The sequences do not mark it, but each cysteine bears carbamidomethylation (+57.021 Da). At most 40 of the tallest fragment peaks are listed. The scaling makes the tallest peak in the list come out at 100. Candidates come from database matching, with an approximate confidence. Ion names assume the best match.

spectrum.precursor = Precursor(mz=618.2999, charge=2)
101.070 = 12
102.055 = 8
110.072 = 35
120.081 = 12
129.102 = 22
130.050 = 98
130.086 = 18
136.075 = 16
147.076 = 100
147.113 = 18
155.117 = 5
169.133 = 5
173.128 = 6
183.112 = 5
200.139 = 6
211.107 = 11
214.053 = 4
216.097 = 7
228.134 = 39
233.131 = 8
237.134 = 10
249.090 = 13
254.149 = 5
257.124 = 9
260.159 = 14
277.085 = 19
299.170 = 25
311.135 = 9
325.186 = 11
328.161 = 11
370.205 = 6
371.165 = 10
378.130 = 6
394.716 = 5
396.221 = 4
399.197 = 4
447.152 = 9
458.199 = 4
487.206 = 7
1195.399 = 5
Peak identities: 147.076 is y1, 260.159 is y2, 228.134 is b2, 299.170 is b3, 370.205 is b4, 130.050 is y1-NH3, 211.107 is b2-NH3, 200.139 is a2, 249.090 is internal-TM[Oxidation], 257.124 is internal-NAA, 277.085 is internal-M[Oxidation]E, 328.161 is internal-NAAA, 378.130 is internal-TM[Oxidation]E, 101.070 is Imm-Q, 102.055 is Imm-E
Likeliest peptide: LNAAAATM[Oxidation]ESIQ
Match confidence: 90%
Modified residues: oxidation on M8; Calculated mass: 1234.5864 Da; Precursor mass error: -0.9 ppm; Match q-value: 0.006; From protein: Maltodextrin-binding protein (HMPREF9195_02129, A0AA87NKD9); Residues: 394-405; Precursor neutral mass: 1234.585 Da

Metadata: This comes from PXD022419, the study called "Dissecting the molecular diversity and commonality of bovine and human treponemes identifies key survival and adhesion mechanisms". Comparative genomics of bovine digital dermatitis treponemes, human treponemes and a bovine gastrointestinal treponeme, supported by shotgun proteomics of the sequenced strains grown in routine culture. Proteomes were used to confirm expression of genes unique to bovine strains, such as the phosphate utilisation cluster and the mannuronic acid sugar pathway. Experimental condition: material: cell pellet. Peptides were produced with trypsin as the protease. Measurements were performed with Q Exactive as the instrument.